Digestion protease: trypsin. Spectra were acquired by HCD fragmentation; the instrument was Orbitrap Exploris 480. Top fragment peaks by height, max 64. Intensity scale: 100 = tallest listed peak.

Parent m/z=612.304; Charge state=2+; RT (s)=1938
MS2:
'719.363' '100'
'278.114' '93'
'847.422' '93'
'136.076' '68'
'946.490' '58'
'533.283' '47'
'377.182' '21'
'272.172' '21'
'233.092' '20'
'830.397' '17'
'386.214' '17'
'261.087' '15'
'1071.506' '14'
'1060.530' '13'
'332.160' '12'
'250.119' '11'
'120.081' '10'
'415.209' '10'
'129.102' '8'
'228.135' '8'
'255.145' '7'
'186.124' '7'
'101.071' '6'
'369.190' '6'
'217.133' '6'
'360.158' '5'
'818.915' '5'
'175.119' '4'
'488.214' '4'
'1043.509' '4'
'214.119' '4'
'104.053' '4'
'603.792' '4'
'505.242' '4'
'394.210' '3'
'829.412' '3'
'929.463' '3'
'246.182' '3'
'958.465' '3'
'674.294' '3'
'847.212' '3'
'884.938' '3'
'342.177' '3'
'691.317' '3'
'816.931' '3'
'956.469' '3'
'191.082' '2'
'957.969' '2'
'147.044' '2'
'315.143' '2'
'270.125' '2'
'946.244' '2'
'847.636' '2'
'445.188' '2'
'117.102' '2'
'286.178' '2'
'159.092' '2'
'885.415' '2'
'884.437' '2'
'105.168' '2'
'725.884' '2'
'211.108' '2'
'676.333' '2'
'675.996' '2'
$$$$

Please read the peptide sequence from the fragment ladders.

The precursor appears at m/z 612.304 with charge 2+; its neutral mass is 1222.593 Da.

y series (read from the C-terminus; start 19.018, water plus a proton):
y1 175.119: +156.101 = R
y2 272.172: +97.053 = P
y3 386.214: +114.042 = N
y4 533.283: +147.069 = F
y5 719.363: +186.080 = W
y6 847.422: +128.059 = Q
y7 946.490: +99.068 = V
y8 1060.530: +114.040 = N
Remainder from the last y ion to MH+: 163.07 = Y

Here is the b series, read from the N-terminus and starting from a proton (1.007):
b2 278.114: +277.107 = a mass that would fit N + Y
b3 377.182: +99.068 = V
b4 505.242: +128.060 = Q
b5 691.317: +186.075 = W

Spectrum assigned to YNVQWFNPR (calc. 1222.588 Da).

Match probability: 99%
Peak labels: immonium Q = 101.071; immonium F = 120.081; immonium Y = 136.076; immonium W = 159.092; y1 = 175.119; internal-NV-28 = 186.124; internal-NV = 214.119; internal-VQ = 228.135; a2 = 250.119; y2-17 = 255.145; b2-17 = 261.087; y2 = 272.172; b2 = 278.114; internal-QW = 315.143; internal-NVQ = 342.177; b3-17 = 360.158; y3-17 = 369.190; b3 = 377.182; y3 = 386.214; b4-17 = 488.214; b4 = 505.242; y4 = 533.283; prec-17^2 = 603.792; b5-17 = 674.294; b5 = 691.317; y5 = 719.363; y6-17 = 830.397; y6 = 847.422; y7-17 = 929.463; y7 = 946.490; y8-17 = 1043.509; y8 = 1060.530